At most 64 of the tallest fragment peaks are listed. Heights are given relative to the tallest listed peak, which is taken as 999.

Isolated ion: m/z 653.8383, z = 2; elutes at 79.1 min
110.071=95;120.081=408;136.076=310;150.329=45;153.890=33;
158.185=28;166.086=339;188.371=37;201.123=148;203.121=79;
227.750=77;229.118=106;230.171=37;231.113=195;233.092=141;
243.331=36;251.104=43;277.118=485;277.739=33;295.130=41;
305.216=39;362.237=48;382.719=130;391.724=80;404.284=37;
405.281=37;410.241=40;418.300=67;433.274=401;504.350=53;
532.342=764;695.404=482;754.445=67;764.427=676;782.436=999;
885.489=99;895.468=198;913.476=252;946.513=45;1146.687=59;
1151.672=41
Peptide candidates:
  [TMTpro]-GAVYSMVEF	0.99
Mods: a TMTpro tag on the N-terminus; Calculated mass: 1305.6600 Da; Mass error: +1.6 ppm; Cleavages seen: 8 of 8; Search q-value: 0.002; Protein match: DNA damage-binding protein 1 (DDB1, Q16531); Protein positions: 868-876; Precursor neutral mass: 1305.662 Da
Ions assigned: imm(F) (120.081), imm(Y) (136.076), y1 (166.086), VE-CO internal (201.123), VE internal (229.118), YS-H2O internal (233.092), YS internal (251.104), y2-H2O (277.118), y2 (295.130), intact tag (305.216), b1 (362.237), a2 (405.281), b2 (433.274), a3 (504.350), b3 (532.342), b4 (695.404), a5 (754.445), b5-H2O (764.427), b5 (782.436), a6 (885.489), b6-H2O (895.468), b6 (913.476)

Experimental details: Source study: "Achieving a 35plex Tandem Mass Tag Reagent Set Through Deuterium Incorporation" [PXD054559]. Taxon: Homo sapiens. Recorded for this sample: material: cells. enzyme=trypsin. Ion dissociation was performed by HCD.